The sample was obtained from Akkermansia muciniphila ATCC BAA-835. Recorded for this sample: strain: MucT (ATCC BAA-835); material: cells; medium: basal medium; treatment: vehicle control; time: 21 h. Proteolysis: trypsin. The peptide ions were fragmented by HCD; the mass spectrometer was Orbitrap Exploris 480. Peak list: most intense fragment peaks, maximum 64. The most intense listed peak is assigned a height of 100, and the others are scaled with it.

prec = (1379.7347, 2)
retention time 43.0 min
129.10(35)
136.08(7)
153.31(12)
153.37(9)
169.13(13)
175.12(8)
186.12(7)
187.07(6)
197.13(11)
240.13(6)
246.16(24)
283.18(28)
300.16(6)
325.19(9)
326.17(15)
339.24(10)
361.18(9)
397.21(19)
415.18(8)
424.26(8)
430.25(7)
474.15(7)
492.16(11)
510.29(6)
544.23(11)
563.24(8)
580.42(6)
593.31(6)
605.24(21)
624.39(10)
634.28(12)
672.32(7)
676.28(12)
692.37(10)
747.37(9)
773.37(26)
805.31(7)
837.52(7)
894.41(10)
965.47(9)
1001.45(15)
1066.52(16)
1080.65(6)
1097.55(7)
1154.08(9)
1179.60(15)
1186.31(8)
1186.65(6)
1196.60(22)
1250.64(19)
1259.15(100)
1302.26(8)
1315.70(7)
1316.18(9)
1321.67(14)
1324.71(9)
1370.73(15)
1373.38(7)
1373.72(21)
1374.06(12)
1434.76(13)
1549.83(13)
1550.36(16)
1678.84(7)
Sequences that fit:
1. KIPLKEQGSVEDIAALTAFLASDDAR (confidence 99%)
Modifications: none | Calculated monoisotopic mass: 2757.4549 Da | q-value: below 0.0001 | Organism: Akkermansia muciniphila | Precursor neutral mass: 2757.455 Da | Stretches of unproven order: E6-Q7, G8-V10, E11-D12, A18-F19, S22-D23
Fragment ions:
mz,ion
175.12,y1+
187.07,int. DA
246.16,y2+
300.16,int. DIA
339.24,b3+
361.18,y3+
563.24,y5+
580.42,b5+
634.28,y6+
747.37,y7+
837.52,b7+
965.47,y9+
1066.52,y10+
1080.65,b10+
1154.08,y22++
1179.60,y11+
1250.64,y12+
1259.15,y24++
1315.70,y25++
1321.67,y13+
1324.71,b12+
1370.73,precursor-H2O++
1434.76,y14+
1678.84,y16+